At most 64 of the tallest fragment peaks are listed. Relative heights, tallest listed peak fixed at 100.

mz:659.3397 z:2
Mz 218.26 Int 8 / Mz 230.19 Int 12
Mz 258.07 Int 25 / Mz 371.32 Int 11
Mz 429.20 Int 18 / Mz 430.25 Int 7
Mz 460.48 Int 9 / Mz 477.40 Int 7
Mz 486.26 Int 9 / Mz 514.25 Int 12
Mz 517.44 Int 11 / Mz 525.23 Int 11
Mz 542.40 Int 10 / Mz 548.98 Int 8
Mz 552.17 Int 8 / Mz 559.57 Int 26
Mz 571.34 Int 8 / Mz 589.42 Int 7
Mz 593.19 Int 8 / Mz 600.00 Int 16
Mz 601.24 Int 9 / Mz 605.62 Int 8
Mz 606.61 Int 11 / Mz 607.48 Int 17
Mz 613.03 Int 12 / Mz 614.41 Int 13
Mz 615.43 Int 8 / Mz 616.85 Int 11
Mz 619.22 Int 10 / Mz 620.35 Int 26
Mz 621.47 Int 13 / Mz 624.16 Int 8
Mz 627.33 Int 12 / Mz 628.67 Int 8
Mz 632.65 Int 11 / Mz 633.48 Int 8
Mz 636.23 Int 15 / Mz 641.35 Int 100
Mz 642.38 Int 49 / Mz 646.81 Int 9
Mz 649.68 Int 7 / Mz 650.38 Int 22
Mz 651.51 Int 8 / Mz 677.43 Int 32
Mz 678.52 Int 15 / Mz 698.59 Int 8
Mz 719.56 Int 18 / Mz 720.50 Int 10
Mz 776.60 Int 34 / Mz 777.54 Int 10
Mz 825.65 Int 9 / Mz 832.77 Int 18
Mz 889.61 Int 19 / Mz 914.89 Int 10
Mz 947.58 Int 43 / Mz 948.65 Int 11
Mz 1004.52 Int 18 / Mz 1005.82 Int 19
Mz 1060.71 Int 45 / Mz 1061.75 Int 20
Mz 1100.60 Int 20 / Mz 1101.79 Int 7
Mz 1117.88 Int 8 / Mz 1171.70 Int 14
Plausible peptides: {"AEIDLVC(cam)E(cam)LAK": "uncertain, 45%", "(cam)-AEIDLVC(cam)ELAK": "outside chance, 20%", "AE(cam)IDLVC(cam)ELAK": "outside chance, 10%"}
These differ only in where the modification sits.
Peak annotations (first sequence): 218.26: y(2) | 429.20: b(4) | 517.44: y(4) | 542.40: b(5) | 559.57: y(9)++ | 624.16: y(10)++ | 641.35: b(6) | 642.38: b(6) isotope | 650.38: precursor-H2O++ | 677.43: y(5) | 678.52: y(5) isotope | 776.60: y(6) | 777.54: y(6) isotope | 889.61: y(7) | 1004.52: y(8) | 1100.60: b(9) | 1101.79: b(9) isotope | 1117.88: y(9) | 1171.70: b(10)

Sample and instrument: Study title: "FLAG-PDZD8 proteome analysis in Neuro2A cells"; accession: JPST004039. Species of origin: Mus musculus. Experimental condition: strain: Neuro2A; material: cells; extract: anti-FLAG immunoprecipitate. Protease for the digest: trypsin. Analysis was carried out on LTQ Orbitrap. Fragments were measured at unit resolution, so match them within 0.5 m/z.